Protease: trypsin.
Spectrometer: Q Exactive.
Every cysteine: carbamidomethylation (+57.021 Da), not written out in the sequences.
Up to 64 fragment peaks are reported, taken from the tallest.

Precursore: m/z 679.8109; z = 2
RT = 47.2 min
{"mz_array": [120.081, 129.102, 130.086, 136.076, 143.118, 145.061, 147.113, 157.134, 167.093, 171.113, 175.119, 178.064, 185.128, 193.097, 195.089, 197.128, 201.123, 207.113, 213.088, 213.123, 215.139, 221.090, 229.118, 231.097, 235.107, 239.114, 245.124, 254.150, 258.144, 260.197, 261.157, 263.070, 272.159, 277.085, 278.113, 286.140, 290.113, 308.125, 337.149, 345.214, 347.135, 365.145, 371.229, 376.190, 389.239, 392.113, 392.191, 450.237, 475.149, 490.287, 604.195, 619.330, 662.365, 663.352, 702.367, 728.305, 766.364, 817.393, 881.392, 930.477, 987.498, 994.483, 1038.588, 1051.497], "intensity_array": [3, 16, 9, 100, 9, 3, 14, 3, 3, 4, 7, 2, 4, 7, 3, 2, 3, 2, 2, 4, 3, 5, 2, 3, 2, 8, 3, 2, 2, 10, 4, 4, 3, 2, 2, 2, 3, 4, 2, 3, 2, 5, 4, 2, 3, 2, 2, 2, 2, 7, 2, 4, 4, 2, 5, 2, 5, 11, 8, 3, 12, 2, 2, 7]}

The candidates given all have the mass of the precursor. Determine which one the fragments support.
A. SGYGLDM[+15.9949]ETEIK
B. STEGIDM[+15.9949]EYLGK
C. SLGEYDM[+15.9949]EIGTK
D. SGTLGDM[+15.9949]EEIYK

Answer: A

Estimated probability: 0.99
Peak annotations: 129.102 y1-H2O, 130.086 y1-NH3, 136.076 imm. Y, 143.118 internal-GL-CO, 145.061 b2, 147.113 y1, 171.113 internal-GL, 193.097 internal-GY-CO, 201.123 internal-LD-CO, 213.088 internal-ET-H2O, 221.090 internal-GY, 229.118 internal-LD, 231.097 internal-ET, 260.197 y2, 263.070 internal-DM[+15.9949], 277.085 internal-M[+15.9949]E, 278.113 internal-GYG, 286.140 internal-GLD, 290.113 b3-H2O, 308.125 b3, 337.149 a4, 347.135 b4-H2O, 365.145 b4, 371.229 y3-H2O, 389.239 y3, 392.113 internal-DM[+15.9949]E, 490.287 y4, 619.330 y5, 702.367 y6-CH4SO, 766.364 y6, 817.393 y7-CH4SO, 881.392 y7, 930.477 y8-CH4SO, 987.498 y9-CH4SO, 994.483 y8, 1051.497 y9